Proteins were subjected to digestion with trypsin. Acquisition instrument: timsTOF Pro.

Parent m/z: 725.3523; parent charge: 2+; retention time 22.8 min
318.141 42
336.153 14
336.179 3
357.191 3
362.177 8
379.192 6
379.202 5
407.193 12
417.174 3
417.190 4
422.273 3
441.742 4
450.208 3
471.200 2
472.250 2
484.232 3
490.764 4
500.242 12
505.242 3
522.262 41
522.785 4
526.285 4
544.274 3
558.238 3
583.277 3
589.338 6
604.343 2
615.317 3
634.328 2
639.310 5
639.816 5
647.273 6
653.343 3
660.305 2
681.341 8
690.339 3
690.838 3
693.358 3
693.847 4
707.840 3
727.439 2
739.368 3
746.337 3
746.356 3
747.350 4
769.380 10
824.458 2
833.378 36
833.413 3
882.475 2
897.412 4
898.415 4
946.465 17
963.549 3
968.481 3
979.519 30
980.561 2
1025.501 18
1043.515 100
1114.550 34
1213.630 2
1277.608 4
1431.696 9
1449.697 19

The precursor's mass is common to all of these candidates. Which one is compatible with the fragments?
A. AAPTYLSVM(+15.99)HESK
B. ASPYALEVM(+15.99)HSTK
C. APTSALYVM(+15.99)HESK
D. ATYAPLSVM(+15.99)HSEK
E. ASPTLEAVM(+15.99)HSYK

ATYAPLSVM(+15.99)HSEK, option D.

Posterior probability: 99%
Fragment ions: y_4+ (500.24), y_5+ (647.27), y_6+ (746.36), y_7+ (833.38), y_7++ (417.19), y_8+ (946.47), y_9+ (1043.52), y_9++ (522.26), y_10+ (1114.55), y_11+ (1277.61), y_11++ (639.31), b_3+ (336.15), b_4+ (407.19), b_10++ (544.27), y_5-CH4SO+ (583.28), y_7-CH4SO+ (769.38), y_9-CH4SO+ (979.52), y_9-H2O+ (1025.50), b_3-H2O+ (318.14), prec-CH4SO++ (693.36), prec+ (1449.70), int(SVM(+15.99)H) (471.20), y_11++ iso1 (639.82)